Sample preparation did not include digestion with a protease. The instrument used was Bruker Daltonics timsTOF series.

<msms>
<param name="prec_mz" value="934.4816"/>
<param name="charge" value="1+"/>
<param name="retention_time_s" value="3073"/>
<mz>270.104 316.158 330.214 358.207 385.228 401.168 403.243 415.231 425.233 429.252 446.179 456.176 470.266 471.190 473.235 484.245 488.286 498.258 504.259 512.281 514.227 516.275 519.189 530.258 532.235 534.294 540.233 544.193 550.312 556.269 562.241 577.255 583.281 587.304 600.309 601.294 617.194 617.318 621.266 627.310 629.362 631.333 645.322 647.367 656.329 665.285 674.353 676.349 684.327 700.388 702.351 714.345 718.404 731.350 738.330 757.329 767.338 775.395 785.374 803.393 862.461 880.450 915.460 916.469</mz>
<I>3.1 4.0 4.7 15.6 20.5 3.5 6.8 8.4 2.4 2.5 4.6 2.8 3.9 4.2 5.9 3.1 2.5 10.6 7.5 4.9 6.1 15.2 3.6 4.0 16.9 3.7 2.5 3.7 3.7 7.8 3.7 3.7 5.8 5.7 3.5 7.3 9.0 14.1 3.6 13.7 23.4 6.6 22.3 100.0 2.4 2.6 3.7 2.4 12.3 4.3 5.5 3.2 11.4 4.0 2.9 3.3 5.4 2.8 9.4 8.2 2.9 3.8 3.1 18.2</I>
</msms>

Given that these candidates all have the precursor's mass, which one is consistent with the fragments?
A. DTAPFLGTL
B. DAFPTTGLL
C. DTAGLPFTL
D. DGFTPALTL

The peptide is DTAPFLGTL (A).

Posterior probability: 0.99
Ions assigned: 316.158 is int APF; 358.207 is int PFL; 385.228 is y4-H2O; 403.243 is y4; 415.231 is int PFLG; 514.227 is b5-H2O; 516.275 is int PFLGT; 532.235 is b5; 550.312 is y5; 617.318 is a6; 627.310 is b6-H2O; 629.362 is y6-H2O; 645.322 is b6; 647.367 is y6; 674.353 is a7; 684.327 is b7-H2O; 700.388 is y7-H2O; 702.351 is b7; 718.404 is y7; 775.395 is a8; 785.374 is b8-H2O; 803.393 is b8; 916.469 is precursor-H2O